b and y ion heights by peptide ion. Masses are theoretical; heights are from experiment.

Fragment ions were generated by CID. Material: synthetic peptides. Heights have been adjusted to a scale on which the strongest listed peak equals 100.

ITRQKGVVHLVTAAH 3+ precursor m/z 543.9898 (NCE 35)
156.077 21 y1
200.103 1 y4++
215.139 14 b2
227.114 2 y2
250.153 1 b4++
298.151 4 y3
306.179 1 y6++
314.200 1 b5++
342.711 1 b6++
371.240 2 b3
374.709 23 y7++
392.245 5 b7++
399.199 7 y4
424.243 5 y8++
441.780 10 b8++
473.777 5 y9++
498.267 35 y5
499.299 10 b4
502.288 12 y10++
510.309 67 b9++
566.851 65 b10++
611.351 22 y6
616.385 24 b11++
627.394 9 b5
666.909 7 b12++
684.415 3 b6
702.428 35 b13++
708.415 1 y13++
737.946 100 b14++
748.410 14 y7
783.484 9 b7
847.478 3 y8
882.552 11 b8
1003.568 2 y10
1019.611 1 b9
1131.663 1 y11

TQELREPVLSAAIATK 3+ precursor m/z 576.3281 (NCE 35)
216.644 1 y4++
230.114 10 b2
248.160 2 y2
252.163 1 y5++
314.674 1 b5++
319.198 3 y3
331.198 2 y7++
359.156 3 b3
379.196 3 b6++
387.740 7 y8++
427.722 7 b7++
432.282 4 y4
437.274 1 y9++
472.240 1 b4
477.256 25 b8++
485.800 5 y10++
503.319 13 y5
533.798 14 b9++
550.322 7 y11++
612.833 3 b11++
628.341 9 b5
628.372 9 y12++
648.351 5 b12++
661.388 36 y7
684.914 19 y13++
704.893 1 b13++
740.412 15 b14++
749.435 100 y14++
757.384 5 b6
774.472 28 y8
790.936 2 b15++
813.465 2 y15++
854.437 1 b7
873.540 2 y9
953.505 10 b8
970.593 2 y10
1066.589 2 b9
1099.636 1 y11
1153.621 1 b10
1224.658 1 b11
1295.695 1 b12

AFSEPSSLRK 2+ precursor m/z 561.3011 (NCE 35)
219.113 9 b2
295.685 1 y5++
303.214 2 y2
306.145 6 b3
344.211 16 y6++
408.732 2 y7++
416.298 1 y3
435.187 5 b4
452.248 29 y8++
488.248 2 b9++
503.330 3 y4
525.783 12 y9++
532.240 1 b5
590.362 5 y5
619.272 1 b6
687.415 100 y6
706.304 1 b7
816.457 8 y7
819.388 1 b8
903.489 26 y8
975.489 3 b9
1050.558 1 y9

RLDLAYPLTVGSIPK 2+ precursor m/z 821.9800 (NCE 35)
244.166 16 y2
270.192 1 b2
351.213 1 y7++
357.250 2 y3
385.219 14 b3
415.232 2 b7++
444.282 1 y4
456.282 1 y9++
471.774 1 b8++
498.303 4 b4
501.303 9 y5
522.298 4 b9++
569.341 9 b5
571.832 2 b10++
573.332 1 y11++
600.343 10 b11++
600.372 10 y6
643.859 3 b12++
687.387 1 y13++
700.401 2 b13++
701.419 4 y7
732.404 51 b6
814.503 1 y8
829.457 1 b7
911.556 14 y9
942.541 15 b8
1043.588 13 b9
1074.619 4 y10
1142.657 12 b10
1145.656 2 y11
1199.678 5 b11
1258.741 18 y12
1286.710 14 b12
1373.767 1 y13
1399.794 100 b13
1486.852 1 y14
1496.847 1 b14

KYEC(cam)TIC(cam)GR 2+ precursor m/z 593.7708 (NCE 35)
175.119 3 y1
232.140 6 y2
253.131 1 y4++
291.123 1 b4++
292.166 9 b2
383.670 2 y6++
392.171 14 y3
398.189 1 b6++
421.208 10 b3
448.192 1 y7++
478.204 2 b7++
505.255 15 y4
529.723 22 y8++
581.239 9 b4
606.303 17 y5
682.286 6 b5
766.333 53 y6
795.371 9 b6
895.376 80 y7
955.401 3 b7
1012.423 5 b8
1058.439 100 y8

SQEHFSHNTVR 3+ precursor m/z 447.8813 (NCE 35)
175.119 14 y1
188.121 1 y3++
216.098 9 b2
245.143 1 y4++
274.187 5 y2
313.672 4 y5++
315.138 3 b5++
345.140 4 b3
357.188 13 y6++
358.654 2 b6++
375.235 8 y3
427.183 29 b7++
430.722 100 y7++
482.199 5 b4
484.204 9 b8++
489.278 20 y4
499.252 18 y8++
534.728 4 b9++
563.773 26 y9++
584.263 9 b10++
626.337 2 y5
629.268 3 b5
713.369 3 y6
716.300 4 b6
860.437 2 y7

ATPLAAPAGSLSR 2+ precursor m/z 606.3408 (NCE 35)
173.092 1 b2
175.119 1 y1
262.151 1 y2
270.145 1 b3
344.193 1 y7++
375.235 1 y3
383.229 2 b4
415.230 1 y9++
454.266 6 b5
462.267 1 y4
520.298 100 y11++
525.303 12 b6
570.822 1 y12++
590.326 1 y6
622.356 1 b7
687.378 22 y7
693.393 1 b8
750.414 1 b9
758.416 13 y8
829.453 6 y9
837.446 1 b10
942.537 1 y10
950.531 1 b11
1037.563 1 b12
1039.589 2 y11

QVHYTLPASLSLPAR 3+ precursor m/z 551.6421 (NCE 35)
172.108 1 y3++
175.119 1 y1
183.100 1 b3++
228.134 1 b2
228.650 1 y4++
246.156 1 y2
272.166 1 y5++
315.156 1 b5++
328.708 5 y6++
343.209 80 y3
365.193 1 b3
371.698 1 b6++
372.224 5 y7++
407.743 1 y8++
420.224 3 b7++
456.269 69 y9++
456.293 69 y4
499.259 31 b9++
528.257 1 b4
543.325 100 y5
555.801 2 b10++
563.335 1 y11++
599.317 53 b11++
629.304 1 b5
644.867 1 y12++
656.409 38 y6
704.385 3 b13++
739.904 1 b14++
742.388 16 b6
743.441 11 y7
814.478 1 y8
839.441 1 b7
910.478 6 b8
911.531 3 y9
997.510 7 b9
1110.594 1 b10
1197.626 1 b11

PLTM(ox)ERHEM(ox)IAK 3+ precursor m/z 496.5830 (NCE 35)
147.113 1 y1
166.121 1 y3++
211.144 7 b2
218.150 2 y2
304.160 1 y5++
312.192 1 b3
331.234 1 y3
372.689 3 y6++
441.219 3 b7++
450.740 6 y7++
459.227 5 b4
478.269 12 y4
505.740 2 b8++
515.261 3 y8++
579.258 10 b9++
588.270 6 b5
588.779 6 y9++
607.312 35 y5
635.800 11 b10++
639.302 100 y10++
671.318 15 b11++
695.844 38 y11++
744.371 2 y6
881.430 1 b7
900.472 1 y7
1010.472 1 b8
1029.515 1 y8

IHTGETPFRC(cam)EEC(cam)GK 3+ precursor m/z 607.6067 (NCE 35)
204.134 1 y2
205.113 1 b4++
247.107 1 y4++
251.150 24 b2
269.635 1 b5++
311.629 1 y5++
320.158 1 b6++
352.198 3 b3
364.165 4 y3
391.644 1 y6++
409.219 1 b4
469.695 1 y7++
493.208 3 y4
520.270 2 b9++
538.262 1 b5
543.229 1 y8++
591.755 2 y9++
600.285 1 b10++
622.250 1 y5
639.310 1 b6
642.279 12 y10++
664.806 1 b11++
706.800 1 y11++
729.328 1 b12++
735.311 34 y12++
736.362 6 b7
782.281 1 y6
785.835 100 y13++
809.343 1 b13++
837.854 4 b14++
854.364 1 y14++
883.431 1 b8
938.382 1 y7
1039.532 1 b9
1085.450 1 y8
1182.503 1 y9
1283.551 1 y10
1328.605 1 b11
1412.593 1 y11
1469.615 1 y12

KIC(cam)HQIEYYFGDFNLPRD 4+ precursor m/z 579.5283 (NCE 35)
180.430 1 b4+++
194.103 2 y3++
223.116 1 b5+++
242.186 1 b2
250.645 3 y4++
270.142 1 b4++
290.146 3 y2
307.666 2 y5++
334.171 1 b5++
358.180 1 b8+++
381.201 8 y6++
387.199 69 y3
390.713 1 b6++
402.217 1 b3
412.534 1 b9+++
438.714 1 y7++
455.234 2 b7++
461.557 3 b10+++
467.225 2 y8++
480.564 5 b11+++
500.283 21 y4
536.766 4 b8++
539.276 1 b4
540.759 1 y9++
567.929 3 b13+++
614.326 28 y5
618.298 38 b9++
622.291 1 y10++
667.334 1 b5
675.989 2 b16+++
691.832 28 b10++
691.976 28 y16+++
703.822 1 y11++
720.342 14 b11++
728.023 3 b17+++
729.670 2 y17+++
761.394 3 y6
768.344 1 y12++
777.856 100 b12++
780.419 1 b6
824.886 1 y13++
851.390 19 b13++
876.421 1 y7
908.412 74 b14++
909.461 23 b7
933.442 1 y8
957.444 1 y15++
964.954 5 b15++
1013.480 1 b16++
1037.460 1 y16++
1072.524 1 b8
1080.511 1 y9
1091.531 1 b17++
1235.588 1 b9
1382.656 1 b10
1406.638 1 y11